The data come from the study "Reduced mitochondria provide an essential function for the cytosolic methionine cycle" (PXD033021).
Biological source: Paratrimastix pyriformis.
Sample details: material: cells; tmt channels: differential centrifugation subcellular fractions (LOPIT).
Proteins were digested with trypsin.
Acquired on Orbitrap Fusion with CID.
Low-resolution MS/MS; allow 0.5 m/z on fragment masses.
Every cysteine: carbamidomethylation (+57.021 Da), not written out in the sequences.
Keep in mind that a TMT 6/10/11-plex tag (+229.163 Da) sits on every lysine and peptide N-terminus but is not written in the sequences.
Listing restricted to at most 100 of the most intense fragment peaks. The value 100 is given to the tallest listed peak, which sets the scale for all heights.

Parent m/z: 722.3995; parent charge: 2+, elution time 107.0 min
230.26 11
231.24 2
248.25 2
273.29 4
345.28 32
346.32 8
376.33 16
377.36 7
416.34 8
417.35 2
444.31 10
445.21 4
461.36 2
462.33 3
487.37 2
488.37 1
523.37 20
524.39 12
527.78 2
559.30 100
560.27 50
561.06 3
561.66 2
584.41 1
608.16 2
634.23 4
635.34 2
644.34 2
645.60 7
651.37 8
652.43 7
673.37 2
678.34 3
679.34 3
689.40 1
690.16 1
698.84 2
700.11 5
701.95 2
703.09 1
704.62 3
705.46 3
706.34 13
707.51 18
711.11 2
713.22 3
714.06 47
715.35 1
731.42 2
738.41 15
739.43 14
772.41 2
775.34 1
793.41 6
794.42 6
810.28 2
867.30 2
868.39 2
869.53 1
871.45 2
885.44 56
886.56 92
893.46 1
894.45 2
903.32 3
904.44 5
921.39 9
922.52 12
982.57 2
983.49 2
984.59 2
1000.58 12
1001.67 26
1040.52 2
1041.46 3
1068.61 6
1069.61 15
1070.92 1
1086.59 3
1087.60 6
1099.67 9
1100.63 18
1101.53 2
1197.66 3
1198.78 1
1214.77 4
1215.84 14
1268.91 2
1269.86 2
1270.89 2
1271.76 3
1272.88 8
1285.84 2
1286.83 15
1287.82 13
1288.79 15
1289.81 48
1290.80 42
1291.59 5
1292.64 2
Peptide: DVDFSQFK
Match probability: 0.99
Mods: only the fixed ones | Calculated monoisotopic mass: 1442.7811 Da | Precursor error: +2.3 ppm | Explained intensity: 39% | Backbone bonds with an ion: 7 of 7 | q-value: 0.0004 | Protein: U1 small nuclear ribonucleoprotein 70 kDa (PAPYR_979, A0ABQ8UT90) | Residues: 49-56 | Organism: Paratrimastix pyriformis | Measured neutral mass: 1442.784 Da | Order not shown by the fragments: none
Interpreted peaks:
345.28,b1
376.33,y1
416.34,a2
444.31,b2
445.21,b2 M+1
523.37,y2
559.30,b3
560.27,b3 M+1
651.37,y3
678.34,a4
706.34,b4
738.41,y4
793.41,b5
885.44,y5
904.44,b6-NH3
921.39,b6
983.49,y6-NH3
1000.58,y6
1068.61,b7
1099.67,y7